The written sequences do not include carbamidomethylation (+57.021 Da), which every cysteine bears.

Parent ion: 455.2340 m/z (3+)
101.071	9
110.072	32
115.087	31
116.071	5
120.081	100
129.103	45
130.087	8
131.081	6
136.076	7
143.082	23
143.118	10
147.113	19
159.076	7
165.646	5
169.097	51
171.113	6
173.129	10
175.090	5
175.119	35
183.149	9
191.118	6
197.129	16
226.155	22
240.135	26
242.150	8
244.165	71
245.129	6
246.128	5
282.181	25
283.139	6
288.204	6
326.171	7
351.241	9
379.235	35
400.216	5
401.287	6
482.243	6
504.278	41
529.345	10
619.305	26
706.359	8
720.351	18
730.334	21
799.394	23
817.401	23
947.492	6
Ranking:
  AAVSAFPTDSLER (99%)
Modified residues: none; Chemical formula: C59H94N16O21; Precursor error: +1.6 ppm; Cleavages seen: 8 of 12; Source protein: Insulin receptor substrate 4 (IRS4, O14654); Residues whose order the peaks leave open: S4-A5, S10-E12
Marked peaks:
mz,ion
120.081,imm F
504.278,y4
175.119,y1
115.087,a2
619.305,y5
143.082,b2
817.401,y7
799.394,y7-H2O
720.351,y6
242.150,b3
400.216,b5

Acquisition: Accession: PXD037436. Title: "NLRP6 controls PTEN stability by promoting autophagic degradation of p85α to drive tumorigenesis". Species: Homo sapiens. Conditions of this sample: treatment: Flag-p85α plasmid transfection; extract: anti-Flag immunoprecipitation, SDS-PAGE in-gel digest. The protease here was trypsin. These are HCD spectra acquired on Q Exactive.